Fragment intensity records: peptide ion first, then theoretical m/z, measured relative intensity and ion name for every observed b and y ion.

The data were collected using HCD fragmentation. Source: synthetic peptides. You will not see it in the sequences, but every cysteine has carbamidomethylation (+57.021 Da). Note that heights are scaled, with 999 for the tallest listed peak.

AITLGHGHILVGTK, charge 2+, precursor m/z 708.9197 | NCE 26
```
- [616.859,999] [y12++]
- [1018.579,519] [y10]
- [305.182,440] [y3]
- [824.499,380] [y8]
- [1112.657,380] [b11]
- [961.558,310] [y9]
- [286.176,300] [b3]
- [566.335,290] [y11++]
- [404.250,260] [y4]
- [481.283,210] [y9++]
- [1013.589,210] [b10]
- [509.793,200] [y10++]
- [593.341,170] [b6]
- [1232.711,170] [y12]
- [900.505,150] [b9]
- [517.334,130] [y5]
- [185.128,120] [b2]
- [507.298,110] [b10++]
- [787.421,110] [b8]
- [635.867,100] [b13++]
- [767.477,100] [y7]
- [147.113,90] [y1]
- [650.362,90] [b7]
- [1131.663,90] [y11]
- [450.756,80] [b9++]
- [248.160,70] [y2]
- [585.343,70] [b12++]
- [1169.679,70] [b12]
- [673.401,60] [y13++]
- [556.832,50] [b11++]
- [630.419,50] [y6]
- [456.282,30] [b5]
- [1270.727,30] [b13]
```

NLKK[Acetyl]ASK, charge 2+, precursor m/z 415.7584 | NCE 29
```
- [603.382,999] [y5]
- [475.287,480] [y4]
- [358.737,460] [y6++]
- [716.466,200] [y6]
- [228.134,170] [b2]
- [147.113,160] [y1]
- [234.145,150] [y2]
- [302.195,150] [y5++]
- [305.182,100] [y3]
- [597.372,90] [b5]
```

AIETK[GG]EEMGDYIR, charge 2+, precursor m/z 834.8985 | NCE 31
```
- [1012.440,999] [y8]
- [883.398,589] [y7]
- [623.315,440] [y5]
- [754.355,410] [y6]
- [678.317,310] [y10++]
- [185.128,290] [b2]
- [451.266,280] [y3]
- [1254.578,250] [y9]
- [1355.626,230] [y10]
- [627.793,190] [y9++]
- [1484.669,180] [y11]
- [175.119,170] [y1]
- [742.838,130] [y11++]
- [314.171,120] [b3]
- [288.203,70] [y2]
- [566.293,70] [y4]
- [415.219,60] [b4]
- [657.357,40] [b5]
- [786.399,40] [b6]
- [799.380,30] [y12++]
- [915.442,30] [b7]
- [1046.482,30] [b8]
- [1218.531,20] [b10]
```